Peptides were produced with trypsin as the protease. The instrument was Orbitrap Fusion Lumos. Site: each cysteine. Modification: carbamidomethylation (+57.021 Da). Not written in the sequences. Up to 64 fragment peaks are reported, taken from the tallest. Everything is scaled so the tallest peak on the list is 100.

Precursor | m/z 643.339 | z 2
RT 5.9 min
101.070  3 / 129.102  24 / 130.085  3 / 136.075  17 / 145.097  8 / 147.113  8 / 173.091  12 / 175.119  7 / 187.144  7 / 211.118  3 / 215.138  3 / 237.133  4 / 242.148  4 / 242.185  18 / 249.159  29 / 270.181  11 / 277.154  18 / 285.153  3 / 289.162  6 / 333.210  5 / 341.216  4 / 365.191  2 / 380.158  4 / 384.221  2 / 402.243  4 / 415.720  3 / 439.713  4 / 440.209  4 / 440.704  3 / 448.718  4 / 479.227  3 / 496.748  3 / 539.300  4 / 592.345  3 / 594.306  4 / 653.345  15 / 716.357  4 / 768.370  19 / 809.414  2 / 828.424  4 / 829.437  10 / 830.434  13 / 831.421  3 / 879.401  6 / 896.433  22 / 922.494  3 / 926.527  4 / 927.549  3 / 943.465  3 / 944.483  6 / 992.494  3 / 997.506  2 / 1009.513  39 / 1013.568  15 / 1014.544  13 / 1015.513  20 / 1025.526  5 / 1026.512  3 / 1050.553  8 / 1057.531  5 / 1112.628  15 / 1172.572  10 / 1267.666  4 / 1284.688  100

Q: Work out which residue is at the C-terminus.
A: Arginine (R).

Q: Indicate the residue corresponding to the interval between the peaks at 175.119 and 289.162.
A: Difference 114.043, in line with asparagine (N) (residue mass 114.043).

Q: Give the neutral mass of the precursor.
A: M = (m/z − 1.00728) × 2 = 1284.663 Da.

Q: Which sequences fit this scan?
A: LYLQDNHINR
Confidence: confident, 99%

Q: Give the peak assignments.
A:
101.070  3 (imm Q) / 129.102  24 (none) / 130.085  3 (none) / 136.075  17 (imm Y) / 145.097  8 (none) / 147.113  8 (none) / 173.091  12 (none) / 175.119  7 (y1) / 187.144  7 (none) / 211.118  3 (none) / 215.138  3 (none) / 237.133  4 (none) / 242.148  4 (none) / 242.185  18 (none) / 249.159  29 (a2) / 270.181  11 (none) / 277.154  18 (b2) / 285.153  3 (none) / 289.162  6 (y2) / 333.210  5 (none) / 341.216  4 (none) / 365.191  2 (int NHI) / 380.158  4 (none) / 384.221  2 (none) / 402.243  4 (y3) / 415.720  3 (none) / 439.713  4 (y7-H2O++) / 440.209  4 (y7-NH3++) / 440.704  3 (none) / 448.718  4 (y7++) / 479.227  3 (none) / 496.748  3 (y8-NH3++) / 539.300  4 (y4) / 592.345  3 (none) / 594.306  4 (none) / 653.345  15 (y5) / 716.357  4 (none) / 768.370  19 (y6) / 809.414  2 (none) / 828.424  4 (none) / 829.437  10 (none) / 830.434  13 (none) / 831.421  3 (none) / 879.401  6 (y7-NH3) / 896.433  22 (y7) / 922.494  3 (none) / 926.527  4 (none) / 927.549  3 (none) / 943.465  3 (none) / 944.483  6 (none) / 992.494  3 (y8-NH3) / 997.506  2 (b8) / 1009.513  39 (y8) / 1013.568  15 (none) / 1014.544  13 (none) / 1015.513  20 (none) / 1025.526  5 (none) / 1026.512  3 (none) / 1050.553  8 (none) / 1057.531  5 (none) / 1112.628  15 (none) / 1172.572  10 (y9) / 1267.666  4 (none) / 1284.688  100 (none)